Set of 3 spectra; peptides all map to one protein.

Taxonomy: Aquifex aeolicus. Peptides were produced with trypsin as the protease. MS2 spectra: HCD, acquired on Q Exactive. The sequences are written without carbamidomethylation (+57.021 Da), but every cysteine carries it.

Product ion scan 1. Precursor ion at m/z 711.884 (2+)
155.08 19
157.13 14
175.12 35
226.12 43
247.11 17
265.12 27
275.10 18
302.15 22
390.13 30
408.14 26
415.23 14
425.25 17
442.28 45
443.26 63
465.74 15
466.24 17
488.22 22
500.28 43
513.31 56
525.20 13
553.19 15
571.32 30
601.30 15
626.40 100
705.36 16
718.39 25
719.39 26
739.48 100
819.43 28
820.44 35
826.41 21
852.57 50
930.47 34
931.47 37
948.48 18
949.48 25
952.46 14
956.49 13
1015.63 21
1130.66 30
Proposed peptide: EYDYLILAPGIR
Certainty: near certain
Other candidates: -
Assignments: 739.48 is y7; 626.40 is y6; 513.31 is y5; 852.57 is y8; 442.28 is y4; 226.12 is int APG; 175.12 is y1; 390.13 is b3-H2O; 1130.66 is y10; 265.12 is a2; 408.14 is b3; 1015.63 is y9; 155.08 is int PG; 275.10 is b2-H2O; 425.25 is y4-NH3; 553.19 is b4-H2O

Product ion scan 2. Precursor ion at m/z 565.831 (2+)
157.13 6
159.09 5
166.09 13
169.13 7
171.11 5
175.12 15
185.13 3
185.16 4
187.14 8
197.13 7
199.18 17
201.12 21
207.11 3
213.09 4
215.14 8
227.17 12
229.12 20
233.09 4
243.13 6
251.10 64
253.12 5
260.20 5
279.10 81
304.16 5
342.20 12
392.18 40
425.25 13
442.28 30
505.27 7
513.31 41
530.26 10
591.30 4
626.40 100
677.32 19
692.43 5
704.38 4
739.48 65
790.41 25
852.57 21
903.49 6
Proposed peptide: DYLILAPGIR
Certainty: near certain
Other candidates: -
Assignments: 626.40 is y6; 279.10 is b2; 739.48 is y7; 251.10 is a2; 513.31 is y5; 392.18 is b3; 442.28 is y4; 852.57 is y8; 199.18 is int LI-CO; 175.12 is y1; 425.25 is y4-NH3; 227.17 is int LI; 505.27 is b4; 157.13 is int LA-CO; 171.11 is int GI; 185.13 is int LA

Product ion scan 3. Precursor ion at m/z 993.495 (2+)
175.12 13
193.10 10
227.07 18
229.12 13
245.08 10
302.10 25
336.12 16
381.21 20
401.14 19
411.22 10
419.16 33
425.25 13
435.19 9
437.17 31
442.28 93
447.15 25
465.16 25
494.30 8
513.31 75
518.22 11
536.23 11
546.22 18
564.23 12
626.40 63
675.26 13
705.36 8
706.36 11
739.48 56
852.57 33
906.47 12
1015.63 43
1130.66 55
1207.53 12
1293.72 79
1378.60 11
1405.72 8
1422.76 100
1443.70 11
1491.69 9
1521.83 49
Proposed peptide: EDGYVEYDYLILAPGIR
Certainty: near certain
Other candidates: -
Assignments: 1422.76 is y12; 442.28 is y4; 1293.72 is y11; 513.31 is y5; 626.40 is y6; 739.48 is y7; 1130.66 is y10; 1521.83 is y13; 1015.63 is y9; 852.57 is y8; 437.17 is a4; 302.10 is b3; 465.16 is b4; 447.15 is b4-H2O; 546.22 is b5-H2O; 227.07 is b2-H2O; 336.12 is int DGY; 175.12 is y1; 675.26 is b6-H2O; 229.12 is int VE; 425.25 is y4-NH3; 564.23 is b5; 536.23 is a5; 245.08 is b2; 435.19 is int DGYV

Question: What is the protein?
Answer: Flavocytochrome C sulfide dehydrogenase (dhsU, O66598).

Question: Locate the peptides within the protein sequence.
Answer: EDGYVEYDYLILAPGIR (131-147), EYDYLILAPGIR (136-147), DYLILAPGIR (138-147).

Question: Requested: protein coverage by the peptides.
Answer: Together they cover 17 out of 436 residues (4%).